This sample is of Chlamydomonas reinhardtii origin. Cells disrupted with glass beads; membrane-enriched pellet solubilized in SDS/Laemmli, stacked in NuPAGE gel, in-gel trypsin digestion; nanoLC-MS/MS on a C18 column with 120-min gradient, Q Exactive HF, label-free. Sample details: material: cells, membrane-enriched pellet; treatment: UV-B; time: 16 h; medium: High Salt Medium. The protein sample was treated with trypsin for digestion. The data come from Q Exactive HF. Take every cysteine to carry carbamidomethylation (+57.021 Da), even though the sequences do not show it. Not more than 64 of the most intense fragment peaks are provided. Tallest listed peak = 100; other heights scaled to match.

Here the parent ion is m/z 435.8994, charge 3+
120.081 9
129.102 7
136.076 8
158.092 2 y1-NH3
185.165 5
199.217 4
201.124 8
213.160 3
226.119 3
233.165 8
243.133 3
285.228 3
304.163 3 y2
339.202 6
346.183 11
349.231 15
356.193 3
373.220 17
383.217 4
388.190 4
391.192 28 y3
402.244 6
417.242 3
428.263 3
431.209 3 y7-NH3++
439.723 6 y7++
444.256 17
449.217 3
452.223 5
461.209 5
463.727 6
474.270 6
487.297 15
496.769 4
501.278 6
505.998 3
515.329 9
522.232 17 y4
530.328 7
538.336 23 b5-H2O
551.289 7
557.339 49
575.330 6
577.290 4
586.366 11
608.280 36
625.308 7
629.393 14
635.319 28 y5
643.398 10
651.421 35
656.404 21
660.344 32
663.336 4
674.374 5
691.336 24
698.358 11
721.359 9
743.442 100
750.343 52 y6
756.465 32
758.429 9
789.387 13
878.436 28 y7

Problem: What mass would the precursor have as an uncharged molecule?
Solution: 1304.676 Da = 3 × (m/z − 1.00728).

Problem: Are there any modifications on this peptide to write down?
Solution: No, there is none to report.

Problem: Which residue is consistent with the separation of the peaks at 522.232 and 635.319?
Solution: The gap equals 113.087 and corresponds to leucine or isoleucine (L/I), which has a residue mass of 113.084.

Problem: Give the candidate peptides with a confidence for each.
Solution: NTVIKDLMSER
Posterior probability: 0.99
Other candidates: none
Another precursor seems to contribute: KALPGALVLAPTR/3 at m/z 436.28, with y3 373.220, y4 444.256, y5 557.339, b7 651.421, y6 656.404